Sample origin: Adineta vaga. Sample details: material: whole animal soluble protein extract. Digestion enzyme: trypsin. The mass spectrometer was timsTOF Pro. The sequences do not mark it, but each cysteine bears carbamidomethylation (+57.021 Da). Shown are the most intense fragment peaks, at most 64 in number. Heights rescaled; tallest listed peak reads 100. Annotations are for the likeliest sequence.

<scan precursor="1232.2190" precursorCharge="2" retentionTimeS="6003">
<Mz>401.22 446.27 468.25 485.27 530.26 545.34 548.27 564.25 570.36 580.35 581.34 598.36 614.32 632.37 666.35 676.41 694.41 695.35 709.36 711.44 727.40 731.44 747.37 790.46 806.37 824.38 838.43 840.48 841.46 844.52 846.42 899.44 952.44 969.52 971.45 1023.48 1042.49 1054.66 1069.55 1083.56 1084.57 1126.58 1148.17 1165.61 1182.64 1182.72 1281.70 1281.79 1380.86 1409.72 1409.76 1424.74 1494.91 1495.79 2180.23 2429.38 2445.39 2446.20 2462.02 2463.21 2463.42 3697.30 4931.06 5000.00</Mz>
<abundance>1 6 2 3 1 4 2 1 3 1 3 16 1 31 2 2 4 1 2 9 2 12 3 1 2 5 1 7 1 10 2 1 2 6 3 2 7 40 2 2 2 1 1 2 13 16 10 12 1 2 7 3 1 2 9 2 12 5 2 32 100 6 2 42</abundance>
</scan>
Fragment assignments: 446.27 y4; 545.34 y5; 632.37 y6; 731.44 y7; 844.52 y8; 1054.66 y10; 1182.72 y11; 1281.79 y12; 1380.86 y13; 1494.91 y14; 2180.23 y20; 485.27 b5; 598.36 b6; 711.44 b7; 840.48 b8; 969.52 b9; 1083.56 b10; 1182.64 b11; 1281.70 b12; 1409.76 b13; 468.25 b5-NH3; 580.35 b6-H2O; 581.34 b6-NH3; 694.41 b7-NH3; 1165.61 b11-NH3; 570.36 a6; 2463.42 precursor; 1084.57 b10 isotope
Peptide call: GLISNILEENVVQPLLVSVSAIR
ID confidence: very strong, 99%
Precursor error: +5.1 ppm; Explained intensity: 67%; Observed mass: 2462.423 Da; Order not shown by the fragments: G1-I3, S4-N5, P14-L15, S20-R23